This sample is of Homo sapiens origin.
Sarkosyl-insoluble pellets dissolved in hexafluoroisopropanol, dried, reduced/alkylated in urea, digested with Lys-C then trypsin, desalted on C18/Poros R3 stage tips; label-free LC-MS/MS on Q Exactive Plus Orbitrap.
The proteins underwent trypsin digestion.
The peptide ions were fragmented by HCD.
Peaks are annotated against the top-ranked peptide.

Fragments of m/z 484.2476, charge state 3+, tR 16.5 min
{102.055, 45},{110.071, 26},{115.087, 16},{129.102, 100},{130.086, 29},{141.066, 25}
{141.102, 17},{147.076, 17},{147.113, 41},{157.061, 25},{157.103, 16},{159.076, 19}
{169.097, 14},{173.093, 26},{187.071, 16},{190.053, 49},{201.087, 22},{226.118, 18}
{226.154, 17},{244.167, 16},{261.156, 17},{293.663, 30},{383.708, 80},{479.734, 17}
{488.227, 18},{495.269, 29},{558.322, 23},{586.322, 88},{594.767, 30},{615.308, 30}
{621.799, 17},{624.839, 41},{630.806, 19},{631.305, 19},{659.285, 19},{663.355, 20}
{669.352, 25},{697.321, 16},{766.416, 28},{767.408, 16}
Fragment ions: 129.102 y1-H2O | 130.086 y1-NH3 | 147.113 y1 | 226.154 y2-H2O | 244.167 y2 | 293.663 y6^2 | 495.269 internal PRGPS | 586.322 y6 | 624.839 y13^2 | 697.321 b7
Call: SDPRGPSPAPASSPK
Match probability: 0.90
Calculated monoisotopic mass: 1449.7212 Da | Matched intensity: 36% | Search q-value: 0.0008 | From protein: Splicing factor, arginine/serine-rich 19 (SCAF1, Q9H7N4) | Location: 713-727 | Order not fixed by the main ion series: S1-D2, P3-S7, P8-A9, P10-S13